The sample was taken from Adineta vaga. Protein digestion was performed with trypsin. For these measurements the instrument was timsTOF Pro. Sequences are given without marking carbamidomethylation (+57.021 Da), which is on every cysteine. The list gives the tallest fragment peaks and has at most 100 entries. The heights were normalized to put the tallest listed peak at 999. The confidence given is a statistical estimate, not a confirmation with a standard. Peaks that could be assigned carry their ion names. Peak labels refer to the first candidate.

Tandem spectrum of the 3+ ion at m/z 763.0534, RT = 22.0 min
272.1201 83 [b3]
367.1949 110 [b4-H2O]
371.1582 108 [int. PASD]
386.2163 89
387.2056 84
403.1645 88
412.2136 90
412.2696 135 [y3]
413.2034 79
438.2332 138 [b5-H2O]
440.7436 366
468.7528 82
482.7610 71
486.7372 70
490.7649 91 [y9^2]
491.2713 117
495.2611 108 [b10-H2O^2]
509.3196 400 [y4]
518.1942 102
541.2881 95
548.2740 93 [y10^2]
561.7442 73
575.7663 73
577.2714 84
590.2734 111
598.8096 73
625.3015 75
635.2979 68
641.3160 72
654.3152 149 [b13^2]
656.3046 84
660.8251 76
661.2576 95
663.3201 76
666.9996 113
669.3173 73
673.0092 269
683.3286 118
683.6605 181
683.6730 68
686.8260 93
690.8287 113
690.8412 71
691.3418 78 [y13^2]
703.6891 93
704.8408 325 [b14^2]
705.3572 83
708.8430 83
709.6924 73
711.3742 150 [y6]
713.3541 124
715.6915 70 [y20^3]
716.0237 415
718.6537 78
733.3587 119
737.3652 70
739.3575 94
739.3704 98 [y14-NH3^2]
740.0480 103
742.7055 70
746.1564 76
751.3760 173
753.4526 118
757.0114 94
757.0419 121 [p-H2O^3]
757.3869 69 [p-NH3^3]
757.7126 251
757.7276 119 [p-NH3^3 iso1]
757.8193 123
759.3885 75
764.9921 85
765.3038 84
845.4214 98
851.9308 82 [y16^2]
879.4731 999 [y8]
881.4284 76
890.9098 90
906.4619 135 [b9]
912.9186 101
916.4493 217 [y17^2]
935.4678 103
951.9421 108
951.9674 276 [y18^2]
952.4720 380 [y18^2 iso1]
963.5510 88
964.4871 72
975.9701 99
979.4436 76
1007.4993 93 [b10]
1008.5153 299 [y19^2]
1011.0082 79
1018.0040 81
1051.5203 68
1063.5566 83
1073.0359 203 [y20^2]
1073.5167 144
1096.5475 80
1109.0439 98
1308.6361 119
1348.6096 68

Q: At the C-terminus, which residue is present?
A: K = lysine.

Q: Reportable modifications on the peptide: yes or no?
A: Negative.

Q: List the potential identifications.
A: AAELAEAHITGQDTPASDPHKK [99%]